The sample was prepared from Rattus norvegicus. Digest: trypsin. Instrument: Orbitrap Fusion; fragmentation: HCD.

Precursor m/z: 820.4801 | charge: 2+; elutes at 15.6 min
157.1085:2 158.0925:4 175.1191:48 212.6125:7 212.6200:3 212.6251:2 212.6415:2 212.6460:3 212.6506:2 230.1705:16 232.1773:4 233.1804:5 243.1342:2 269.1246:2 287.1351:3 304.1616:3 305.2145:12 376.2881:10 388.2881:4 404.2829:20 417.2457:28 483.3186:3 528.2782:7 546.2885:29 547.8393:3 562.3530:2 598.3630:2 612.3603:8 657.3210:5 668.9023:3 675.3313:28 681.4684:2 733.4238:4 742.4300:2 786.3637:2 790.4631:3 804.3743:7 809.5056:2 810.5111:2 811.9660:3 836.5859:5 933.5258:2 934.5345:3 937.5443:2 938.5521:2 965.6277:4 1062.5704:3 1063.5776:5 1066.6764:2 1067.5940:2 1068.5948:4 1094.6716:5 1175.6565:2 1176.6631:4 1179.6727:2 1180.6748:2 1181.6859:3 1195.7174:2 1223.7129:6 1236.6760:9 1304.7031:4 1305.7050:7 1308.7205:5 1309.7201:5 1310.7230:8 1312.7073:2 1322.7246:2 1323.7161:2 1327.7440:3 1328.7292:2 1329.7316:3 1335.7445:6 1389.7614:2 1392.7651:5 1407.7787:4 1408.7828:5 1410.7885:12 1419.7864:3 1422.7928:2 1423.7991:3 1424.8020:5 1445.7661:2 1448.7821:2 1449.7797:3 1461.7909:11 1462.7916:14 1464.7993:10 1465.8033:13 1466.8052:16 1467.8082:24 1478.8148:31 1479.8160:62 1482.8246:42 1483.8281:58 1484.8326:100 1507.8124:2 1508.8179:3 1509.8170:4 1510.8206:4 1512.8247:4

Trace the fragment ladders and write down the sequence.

Precursor m/z = 820.4801, charge = 2+, neutral mass = 1638.946 Da.

y series, read from the C-terminus, beginning at water plus a proton (19.018):
y1 175.1191: +156.1013 = R
y2 304.1616: +129.0425 = E
y3 417.2457: +113.0841 = L/I
y4 546.2885: +129.0428 = E
y5 675.3313: +129.0428 = E
y6 804.3743: +129.0430 = E
y7 1236.6760: +432.3017 = K(+304.21)
Subtracting the last y ion from MH+: 403.28 = V with the terminal +304.21

From the N-terminus, the b series, with one proton (1.007) as its origin:
b1 404.2829: +403.2756 = V with the terminal +304.21
b2 836.5859: +432.3030 = K(+304.21)
b3 965.6277: +129.0418 = E
b4 1094.6716: +129.0439 = E
b5 1223.7129: +129.0413 = E
From the end of the b ladder to the whole peptide (MH+, less water): 398.23 = unidentified residues

This spectrum was matched to [+304.2071]-VK[+304.2071]EEEIER, which has a computed mass of 1638.944 Da. These steps cannot tell L from I.

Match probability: 0.99
Marked peaks: {"175.1191": "y1", "546.2885": "y4", "675.3313": "y5", "417.2457": "y3", "404.2829": "b1", "305.2145": "cleaved tag", "376.2881": "a1", "1236.6760": "y7", "612.3603": "b5 2+", "804.3743": "y6", "528.2782": "y4-H2O", "1223.7129": "b5", "1094.6716": "b4", "836.5859": "b2", "657.3210": "y5-H2O", "158.0925": "y1-NH3", "965.6277": "b3", "733.4238": "b7 2+", "287.1351": "y2-NH3", "811.9660": "prec-NH3 2+", "304.1616": "y2", "668.9023": "b6 2+", "547.8393": "b4 2+", "157.1085": "y1-H2O", "786.3637": "y6-H2O", "1066.6764": "a4", "1195.7174": "a5"}